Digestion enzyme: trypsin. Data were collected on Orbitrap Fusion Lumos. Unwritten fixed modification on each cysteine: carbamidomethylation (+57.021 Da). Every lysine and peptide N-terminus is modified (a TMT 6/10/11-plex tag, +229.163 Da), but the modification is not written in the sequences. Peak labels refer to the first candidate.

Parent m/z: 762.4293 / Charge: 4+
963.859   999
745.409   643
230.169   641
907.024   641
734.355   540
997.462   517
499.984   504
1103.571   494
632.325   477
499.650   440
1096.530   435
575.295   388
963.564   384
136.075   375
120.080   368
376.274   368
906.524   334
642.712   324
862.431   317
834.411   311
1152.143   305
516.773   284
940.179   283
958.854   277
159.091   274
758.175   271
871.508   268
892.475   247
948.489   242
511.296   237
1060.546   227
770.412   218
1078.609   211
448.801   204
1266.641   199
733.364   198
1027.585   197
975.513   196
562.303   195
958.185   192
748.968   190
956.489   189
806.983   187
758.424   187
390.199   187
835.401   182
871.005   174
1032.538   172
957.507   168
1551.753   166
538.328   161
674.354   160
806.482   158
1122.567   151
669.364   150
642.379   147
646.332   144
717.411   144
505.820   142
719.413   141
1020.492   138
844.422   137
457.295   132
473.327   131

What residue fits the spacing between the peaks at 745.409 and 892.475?
Between the peaks lies a gap of 147.066, matching phenylalanine (F), for which the residue mass is 147.068.

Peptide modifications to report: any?
Negative.

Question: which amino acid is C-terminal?
Lysine [K].

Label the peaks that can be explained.
376.274 -> y1, 448.801 -> y3++, 505.820 -> y4++, 748.968 -> y6++, 499.650 -> y6+++, 806.482 -> y7++, 871.005 -> y8++, 906.524 -> y9++, 642.379 -> y10+++, 1027.585 -> y11++, 390.199 -> b1, 632.325 -> b3, 745.409 -> b4, 892.475 -> b5, 1122.567 -> b7, 975.513 -> b6-H2O, 717.411 -> a4, 758.175 -> parent-NH3++++, 120.080 -> imm. F, 136.075 -> imm. Y, 230.169 -> cleaved tag, 499.984 -> y6+++ isotope, 642.712 -> y10+++ isotope, 758.424 -> parent-NH3++++ isotope, 806.983 -> y7++ isotope, 871.508 -> y8++ isotope, 907.024 -> y9++ isotope

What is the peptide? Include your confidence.
CLELFTELAEDKENYKK 0.99

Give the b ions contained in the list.
b1, b3, b4, b5 and b7.

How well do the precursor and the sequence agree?
That is an error of +0.4 ppm, since the calculated m/z is 762.4290.

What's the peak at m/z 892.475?
m/z 892.475 = b5; the first 5 residues (CLELF), charge 1+.

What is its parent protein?
Heat shock protein 90 alpha family class A member 1 (HSP90AA1, A0ABI7XXT9), residues 476 to 492.